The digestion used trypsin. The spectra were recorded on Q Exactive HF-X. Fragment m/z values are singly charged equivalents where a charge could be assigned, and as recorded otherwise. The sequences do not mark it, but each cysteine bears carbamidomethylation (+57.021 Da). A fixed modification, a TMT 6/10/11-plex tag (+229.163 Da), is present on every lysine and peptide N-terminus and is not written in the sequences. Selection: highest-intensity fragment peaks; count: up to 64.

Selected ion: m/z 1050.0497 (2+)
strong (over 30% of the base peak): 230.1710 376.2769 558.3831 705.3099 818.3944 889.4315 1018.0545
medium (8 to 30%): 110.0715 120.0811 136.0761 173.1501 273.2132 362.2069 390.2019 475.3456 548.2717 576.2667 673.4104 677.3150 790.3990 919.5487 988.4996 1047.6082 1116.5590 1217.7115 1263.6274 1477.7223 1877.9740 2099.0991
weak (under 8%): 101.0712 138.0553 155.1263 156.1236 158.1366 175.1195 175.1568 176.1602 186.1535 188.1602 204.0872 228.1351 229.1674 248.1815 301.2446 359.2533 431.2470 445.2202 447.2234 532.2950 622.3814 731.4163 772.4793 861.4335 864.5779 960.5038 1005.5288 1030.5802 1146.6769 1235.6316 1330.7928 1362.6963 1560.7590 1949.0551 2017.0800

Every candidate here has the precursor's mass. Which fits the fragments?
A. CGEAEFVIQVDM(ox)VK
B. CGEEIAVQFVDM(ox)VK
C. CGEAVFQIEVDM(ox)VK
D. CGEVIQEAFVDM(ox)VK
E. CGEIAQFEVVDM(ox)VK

B fits best.

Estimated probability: 0.99
Identified fragments: 376.2769 y_1, 475.3456 y_2, 622.3814 y_3, 390.2019 b_1, 447.2234 b_2, 576.2667 b_3, 705.3099 b_4, 818.3944 b_5, 889.4315 b_6, 988.4996 b_7, 1116.5590 b_8, 1263.6274 b_9, 1362.6963 b_10, 1477.7223 b_11, 359.2533 y_1-17, 558.3831 y_3-64, 673.4104 y_4-64, 772.4793 y_5-64, 919.5487 y_6-64, 1047.6082 y_7-64, 1146.6769 y_8-64, 1217.7115 y_9-64, 1330.7928 y_10-64, 1560.7590 b_12-64, 362.2069 a_1, 548.2717 a_3, 677.3150 a_4, 790.3990 a_5, 861.4335 a_6, 960.5038 a_7, 1235.6316 a_9, 1018.0545 precursor-64^2, 2099.0991 precursor, 228.1351 int VQ, 101.0712 imm Q, 120.0811 imm F, 230.1710 intact tag